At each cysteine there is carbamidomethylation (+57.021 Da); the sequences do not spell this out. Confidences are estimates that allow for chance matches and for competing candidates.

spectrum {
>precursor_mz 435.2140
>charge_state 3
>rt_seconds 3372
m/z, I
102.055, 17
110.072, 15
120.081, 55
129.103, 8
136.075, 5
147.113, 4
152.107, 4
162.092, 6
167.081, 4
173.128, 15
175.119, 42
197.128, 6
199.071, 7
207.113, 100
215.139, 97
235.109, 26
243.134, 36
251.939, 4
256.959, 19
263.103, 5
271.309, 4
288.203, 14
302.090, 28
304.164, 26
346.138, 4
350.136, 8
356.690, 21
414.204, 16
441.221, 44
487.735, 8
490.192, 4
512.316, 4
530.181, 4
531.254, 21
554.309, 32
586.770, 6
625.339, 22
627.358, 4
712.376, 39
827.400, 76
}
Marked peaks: 175.119 -> y1; 304.164 -> y2; 441.221 -> y3; 554.309 -> y4; 625.339 -> y5; 712.376 -> y6; 356.690 -> y6^2; 827.400 -> y7; 414.204 -> y7^2; 487.735 -> y8^2; 531.254 -> y9^2; 243.134 -> b2; 586.770 -> y10-H2O^2; 215.139 -> a2; 207.113 -> SF-CO internal; 235.109 -> SF internal; 263.103 -> FD internal; 350.136 -> SFD internal; 102.055 -> imm. E; 110.072 -> imm. H; 120.081 -> imm. F
ID: LESFDSALHER [high, 99%]
Formula: C56H86N16O20
Precursor error: -0.2 ppm
Matched intensity: 83%
Bond coverage: 9 of 10
Observed mass: 1302.620 Da
Order not fixed by the main ion series: L1-E2

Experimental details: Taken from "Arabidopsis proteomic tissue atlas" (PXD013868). Source species: Arabidopsis thaliana. Recorded for this sample: strain: Columbia-0; genotype: wild type. The digestion used trypsin. MS/MS on Q Exactive HF, fragmentation by HCD.